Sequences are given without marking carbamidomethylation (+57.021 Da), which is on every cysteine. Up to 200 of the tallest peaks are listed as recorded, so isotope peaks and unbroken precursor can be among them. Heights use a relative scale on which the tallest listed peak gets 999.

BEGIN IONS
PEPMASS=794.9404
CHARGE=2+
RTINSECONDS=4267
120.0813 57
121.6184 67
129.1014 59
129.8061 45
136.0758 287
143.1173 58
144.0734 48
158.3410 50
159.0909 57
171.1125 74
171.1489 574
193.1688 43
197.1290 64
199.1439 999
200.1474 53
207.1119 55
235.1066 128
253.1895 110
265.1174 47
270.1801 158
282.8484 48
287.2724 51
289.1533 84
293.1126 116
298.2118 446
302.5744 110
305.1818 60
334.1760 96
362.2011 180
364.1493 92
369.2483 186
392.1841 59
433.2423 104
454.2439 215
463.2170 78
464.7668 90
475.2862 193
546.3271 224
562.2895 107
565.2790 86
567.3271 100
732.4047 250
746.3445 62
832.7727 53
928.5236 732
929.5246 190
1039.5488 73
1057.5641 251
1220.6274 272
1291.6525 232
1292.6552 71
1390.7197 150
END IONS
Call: VVVAYEPVWAIGTGK (confident, 99%)
Modifications: none
Theoretical neutral mass: 1587.8661 Da
Mass error: +0.1 ppm
Share of listed intensity explained: 87%
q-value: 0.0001
Species: Aspergillus brasiliensis
Residues whose order the peaks leave open: P7-V8, T13-K15
Fragment ions: b2 = 199.1439, y9 = 928.5236, a2 = 171.1489, b3 = 298.2118, immonium Y = 136.0758, y11 = 1220.6274, y10 = 1057.5641, y7 = 732.4047, y12 = 1291.6525, y6 = 546.3271, internal PVWA = 454.2439, y5 = 475.2862, y9 iso1 = 929.5246, b4 = 369.2483, y4 = 362.2011, internal VVA = 270.1801, y13 = 1390.7197, internal AY = 235.1066, internal YE = 293.1126, internal VVAY = 433.2423, internal PVWAI = 567.3271, internal VAY = 334.1760, internal AYE = 364.1493, y9 2+ = 464.7668, internal VAYE = 463.2170, internal VA = 171.1125, y10-H2O = 1039.5488, y12 iso1 = 1292.6552, internal PV = 197.1290, y3 = 305.1818, y1-H2O = 129.1014, internal VA-CO = 143.1173, immonium W = 159.0909, internal AY-CO = 207.1119, b2 iso1 = 200.1474, internal YE-CO = 265.1174

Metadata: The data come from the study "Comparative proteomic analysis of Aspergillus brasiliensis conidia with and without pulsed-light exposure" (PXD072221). The sample under study is from Aspergillus brasiliensis CBS 101740. Sample conditions: strain: CBS 101740; material: conidia; treatment: pulsed light; dose: 1.24 J/cm2. The peptides result from digestion with trypsin. Acquisition instrument: Q Exactive HF.